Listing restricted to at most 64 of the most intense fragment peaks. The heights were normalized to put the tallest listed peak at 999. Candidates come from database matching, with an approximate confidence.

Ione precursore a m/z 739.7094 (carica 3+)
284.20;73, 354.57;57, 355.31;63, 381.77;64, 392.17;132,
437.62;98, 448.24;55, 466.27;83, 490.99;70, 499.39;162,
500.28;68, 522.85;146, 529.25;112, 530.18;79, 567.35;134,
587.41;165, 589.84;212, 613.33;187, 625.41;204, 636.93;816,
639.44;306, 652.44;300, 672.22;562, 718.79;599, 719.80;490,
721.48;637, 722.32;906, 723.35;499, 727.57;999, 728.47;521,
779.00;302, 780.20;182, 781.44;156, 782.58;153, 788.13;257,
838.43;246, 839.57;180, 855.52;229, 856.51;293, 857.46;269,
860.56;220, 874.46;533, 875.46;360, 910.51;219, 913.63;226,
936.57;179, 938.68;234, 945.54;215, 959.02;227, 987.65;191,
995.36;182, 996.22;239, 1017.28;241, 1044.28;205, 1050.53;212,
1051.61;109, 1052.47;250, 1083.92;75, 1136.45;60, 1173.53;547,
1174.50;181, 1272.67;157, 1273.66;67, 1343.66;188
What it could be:
#1 LLLEAM[+15.9949]DELEVAFNNTNVR[+10.0083] - confident, 99%
Modified residues: oxidation on M6 and a heavy SILAC label on R19
Precursor error: +1.9 ppm
Explained intensity: 43%
Backbone bonds with an ion: 10 of 18
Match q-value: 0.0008
Organism: Homo sapiens
Fragment annotation:
284.20;73 y2, 354.57;57 none, 355.31;63 none, 381.77;64 none, 392.17;132 none,
437.62;98 y7^2, 448.24;55 none, 466.27;83 none, 490.99;70 none, 499.39;162 y4,
500.28;68 y4+i, 522.85;146 y9^2 or b9^2, 529.25;112 none, 530.18;79 none, 567.35;134 none,
587.41;165 y10^2 or b10^2, 589.84;212 none, 613.33;187 y5, 625.41;204 none, 636.93;816 b11^2,
639.44;306 none, 652.44;300 none, 672.22;562 b12^2, 718.79;599 none, 719.80;490 none,
721.48;637 none, 722.32;906 none, 723.35;499 none, 727.57;999 y6, 728.47;521 y6+i,
779.00;302 none, 780.20;182 none, 781.44;156 none, 782.58;153 none, 788.13;257 none,
838.43;246 none, 839.57;180 none, 855.52;229 none, 856.51;293 y7-H2O, 857.46;269 none,
860.56;220 none, 874.46;533 y7, 875.46;360 y7+i, 910.51;219 b16^2, 913.63;226 none,
936.57;179 none, 938.68;234 none, 945.54;215 y8, 959.02;227 none, 987.65;191 none,
995.36;182 none, 996.22;239 y17^2, 1017.28;241 b18^2, 1044.28;205 none, 1050.53;212 none,
1051.61;109 none, 1052.47;250 y18^2, 1083.92;75 none, 1136.45;60 none, 1173.53;547 y10 or b10,
1174.50;181 none, 1272.67;157 b11, 1273.66;67 b11+i, 1343.66;188 b12

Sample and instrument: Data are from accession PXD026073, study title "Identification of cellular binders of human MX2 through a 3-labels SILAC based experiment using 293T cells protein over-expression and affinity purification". Sample organism: Homo sapiens. Sample conditions: strain: 293T; material: cell lysate; extract: streptavidin affinity purification. Digestion of the proteins employed trypsin. Mass spectrometer: LTQ Orbitrap Velos. Fragments were measured at unit resolution, so match them within 0.5 m/z.